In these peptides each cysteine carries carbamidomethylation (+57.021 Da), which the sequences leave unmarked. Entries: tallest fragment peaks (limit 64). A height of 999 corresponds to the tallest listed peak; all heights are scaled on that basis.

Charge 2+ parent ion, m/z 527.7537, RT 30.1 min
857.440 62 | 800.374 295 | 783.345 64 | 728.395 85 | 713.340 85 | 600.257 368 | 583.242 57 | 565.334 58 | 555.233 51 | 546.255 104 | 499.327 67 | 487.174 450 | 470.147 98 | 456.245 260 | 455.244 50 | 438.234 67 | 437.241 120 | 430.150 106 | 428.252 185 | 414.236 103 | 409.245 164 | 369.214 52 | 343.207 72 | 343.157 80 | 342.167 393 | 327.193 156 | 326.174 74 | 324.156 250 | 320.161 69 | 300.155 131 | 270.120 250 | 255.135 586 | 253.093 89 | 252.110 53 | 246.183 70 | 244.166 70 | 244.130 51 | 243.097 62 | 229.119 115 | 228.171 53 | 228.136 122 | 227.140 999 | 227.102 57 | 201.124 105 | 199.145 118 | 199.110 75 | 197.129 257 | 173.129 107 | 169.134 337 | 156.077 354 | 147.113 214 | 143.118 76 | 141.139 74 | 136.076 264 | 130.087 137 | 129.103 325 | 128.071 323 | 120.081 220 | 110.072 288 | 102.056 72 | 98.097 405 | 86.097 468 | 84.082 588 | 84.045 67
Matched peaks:
* 84.045 = immonium E-H2O
* 86.097 = immonium L/I
* 98.097 = a1
* 102.056 = immonium E
* 110.072 = immonium H
* 156.077 = y1
* 173.129 = SL-CO internal
* 201.124 = SL internal
* 227.140 = a2
* 252.110 = y2-H2O
* 253.093 = y2-NH3
* 255.135 = b2
* 270.120 = y2
* 324.156 = b3-H2O
* 342.167 = b3
* 430.150 = y3
* 437.241 = b4-H2O
* 470.147 = y4-NH3
* 487.174 = y4
* 600.257 = y5
* 713.340 = y6
* 783.345 = y7-NH3
* 800.374 = y7
Plausible peptides:
1) [Delta:H(2)C(2)]-VESLLGCNH, very likely, 90%
Matched intensity: 52%
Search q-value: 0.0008
Measured neutral mass: 1053.493 Da
Residues whose order the peaks leave open: V1-E2

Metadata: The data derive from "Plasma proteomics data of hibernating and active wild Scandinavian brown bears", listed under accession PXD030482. Taxonomy: Ursus arctos arctos. EDTA plasma denatured with deoxycholate, reduced, alkylated, 50K MWCO filtration, permeate trypsin digested, StageTip desalted; nanoLC (C18, 60 min gradient) Q Exactive HF, data-dependent top-20 HCD, positive mode. Experimental condition: material: blood plasma (EDTA); extract: 50K MWCO filter permeate. Protein cleavage by trypsin. Instrument: Q Exactive HF, HCD.